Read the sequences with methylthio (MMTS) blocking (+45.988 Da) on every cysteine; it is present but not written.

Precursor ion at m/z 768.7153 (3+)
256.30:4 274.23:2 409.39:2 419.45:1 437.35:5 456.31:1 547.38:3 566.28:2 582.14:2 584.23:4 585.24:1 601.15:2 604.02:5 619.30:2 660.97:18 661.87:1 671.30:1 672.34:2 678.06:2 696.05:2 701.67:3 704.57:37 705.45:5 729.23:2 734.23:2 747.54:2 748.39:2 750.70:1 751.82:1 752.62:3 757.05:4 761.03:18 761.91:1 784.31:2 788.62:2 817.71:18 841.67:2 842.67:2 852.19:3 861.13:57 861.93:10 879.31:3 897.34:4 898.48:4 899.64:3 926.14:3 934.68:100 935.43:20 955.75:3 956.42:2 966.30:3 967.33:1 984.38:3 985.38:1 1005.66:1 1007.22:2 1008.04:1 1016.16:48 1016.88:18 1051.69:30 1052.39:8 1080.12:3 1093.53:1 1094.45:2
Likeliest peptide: DSAYFSLLSNIHNIQQYYK
Confidence: 0.99
Next best: n/a
Mods: none
Molecular formula: C106H154N26O32
Calculated monoisotopic mass: 2303.1222 Da
Precursor mass error: +0.8 ppm
Share of listed intensity explained: 70%
Backbone bonds with an ion: 12 of 18
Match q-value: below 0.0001
Neutral mass: 2303.124 Da
Residues whose order the peaks leave open: D1-S2, N13-I14, Q15-K19
Explained peaks:
256.30 4 none
274.23 2 b3
409.39 2 none
419.45 1 none
437.35 5 none
456.31 1 none
547.38 3 y8++
566.28 2 none
582.14 2 none
584.23 4 none
585.24 1 none
601.15 2 none
604.02 5 y9++
619.30 2 none
660.97 18 y10++
661.87 1 none
671.30 1 none
672.34 2 none
678.06 2 none
696.05 2 none
701.67 3 none
704.57 37 y11++
705.45 5 none
729.23 2 y5
734.23 2 none
747.54 2 none
748.39 2 none
750.70 1 none
751.82 1 none
752.62 3 none
757.05 4 none
761.03 18 y12++
761.91 1 none
784.31 2 b7
788.62 2 none
817.71 18 y13++
841.67 2 none
842.67 2 none
852.19 3 none
861.13 57 y14++
861.93 10 none
879.31 3 b8-H2O
897.34 4 b8
898.48 4 none
899.64 3 none
926.14 3 none
934.68 100 y15++
935.43 20 none
955.75 3 none
956.42 2 y7
966.30 3 none
967.33 1 none
984.38 3 b9
985.38 1 b9 isotope
1005.66 1 none
1007.22 2 none
1008.04 1 none
1016.16 48 y16++
1016.88 18 none
1051.69 30 y17++
1052.39 8 none
1080.12 3 none
1093.53 1 none
1094.45 2 none

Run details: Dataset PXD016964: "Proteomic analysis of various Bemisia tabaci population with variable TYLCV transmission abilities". The sample was taken from Bemisia tabaci. Recorded for this sample: material: whole adult insects; medium: cotton seedlings. Protein cleavage by trypsin. Instrument | LTQ Orbitrap Velos. Expect fragment mass errors of up to 0.5 m/z.